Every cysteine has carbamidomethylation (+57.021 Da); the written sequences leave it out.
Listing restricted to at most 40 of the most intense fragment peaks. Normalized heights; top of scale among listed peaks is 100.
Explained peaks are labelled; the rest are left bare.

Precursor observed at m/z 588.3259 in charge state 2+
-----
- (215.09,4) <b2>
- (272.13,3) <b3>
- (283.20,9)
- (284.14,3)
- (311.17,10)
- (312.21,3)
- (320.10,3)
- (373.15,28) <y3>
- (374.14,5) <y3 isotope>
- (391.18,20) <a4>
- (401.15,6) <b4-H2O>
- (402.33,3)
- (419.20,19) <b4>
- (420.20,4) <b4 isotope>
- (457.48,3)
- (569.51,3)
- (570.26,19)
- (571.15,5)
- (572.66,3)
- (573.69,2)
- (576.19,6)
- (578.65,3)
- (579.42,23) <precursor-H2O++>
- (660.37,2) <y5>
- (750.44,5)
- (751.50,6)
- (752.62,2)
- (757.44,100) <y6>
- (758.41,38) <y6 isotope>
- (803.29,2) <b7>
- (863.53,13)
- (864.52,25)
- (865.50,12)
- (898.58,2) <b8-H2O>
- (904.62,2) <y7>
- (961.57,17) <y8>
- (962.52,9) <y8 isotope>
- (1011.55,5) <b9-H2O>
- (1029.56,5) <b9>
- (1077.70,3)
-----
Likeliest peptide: VDGFPTWIIK
Confidence: 99%
Theoretical neutral mass: 1174.6386 Da
Error: -1.2 ppm
Cleavages seen: 6 of 9
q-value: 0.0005
Protein: Vitamin K epoxide reductase domain-containing protein (KP509_12G007300, A0A8T2TKN2)
Position in protein: 361-370
Organism: Ceratopteris richardii
Measured neutral mass: 1174.637 Da
Stretches of unproven order: V1-D2, T6-W7

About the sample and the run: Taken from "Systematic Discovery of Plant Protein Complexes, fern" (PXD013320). Taxon: Ceratopteris richardii. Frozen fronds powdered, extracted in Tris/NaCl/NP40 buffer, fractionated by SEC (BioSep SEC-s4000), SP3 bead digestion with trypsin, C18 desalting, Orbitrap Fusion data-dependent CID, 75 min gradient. Sample details: run type: fraction series; material: frond extract; extract: native extract, size exclusion chromatography. The protein sample was treated with trypsin for digestion. Acquired on Orbitrap Fusion. Fragment tolerance: 0.5 m/z.